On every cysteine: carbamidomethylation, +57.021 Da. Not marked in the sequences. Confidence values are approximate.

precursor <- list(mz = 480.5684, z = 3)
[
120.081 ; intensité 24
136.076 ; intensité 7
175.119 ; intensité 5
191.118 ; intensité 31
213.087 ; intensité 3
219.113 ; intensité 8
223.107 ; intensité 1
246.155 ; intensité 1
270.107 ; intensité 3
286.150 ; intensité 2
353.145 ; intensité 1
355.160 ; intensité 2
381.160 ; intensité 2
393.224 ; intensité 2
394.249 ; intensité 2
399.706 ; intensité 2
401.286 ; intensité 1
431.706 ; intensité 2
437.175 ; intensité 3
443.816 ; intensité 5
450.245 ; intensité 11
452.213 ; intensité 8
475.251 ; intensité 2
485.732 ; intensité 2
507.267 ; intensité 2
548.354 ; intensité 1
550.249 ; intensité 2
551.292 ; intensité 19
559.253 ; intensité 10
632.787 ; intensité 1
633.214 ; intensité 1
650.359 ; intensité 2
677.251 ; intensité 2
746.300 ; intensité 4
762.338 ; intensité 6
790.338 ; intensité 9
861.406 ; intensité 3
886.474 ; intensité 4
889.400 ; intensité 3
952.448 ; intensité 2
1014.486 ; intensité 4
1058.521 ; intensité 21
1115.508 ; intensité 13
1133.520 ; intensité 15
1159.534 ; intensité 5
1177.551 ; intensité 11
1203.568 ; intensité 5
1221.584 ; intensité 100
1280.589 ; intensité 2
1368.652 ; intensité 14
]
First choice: AFYGDTLVTGFAR with a sodium ion in place of a proton (+21.982 Da) (unlocalised) (90%)
Protein match: Methylcrotonoyl-CoA carboxylase beta chain, mitochondrial (MCCC2, Q9HCC0); Position in protein: 349-361; Measured neutral mass: 1438.683 Da
Peak labels:
120.081 → immonium F
136.076 → immonium Y
175.119 → y1
191.118 → a2
219.113 → b2
246.155 → y2
393.224 → y3
450.245 → y4
551.292 → y5
650.359 → y6
677.251 → b6
762.338 → a7
790.338 → b7
861.406 → a8
889.400 → b8
1058.521 → y10
1203.568 → y11-H2O
1221.584 → y11
1368.652 → y12

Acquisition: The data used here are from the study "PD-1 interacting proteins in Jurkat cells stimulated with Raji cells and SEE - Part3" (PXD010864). The specimen is from Homo sapiens. Recorded for this sample: strain: Jurkat T cells with Raji B cells; material: cell lysate; extract: Strep-Tactin affinity purification of PD-1 complexes. Protease used: trypsin. The instrument used was Orbitrap Fusion Lumos. These are deconvoluted peaks, so an ion of higher charge, the precursor included, can appear at its 1+ m/z.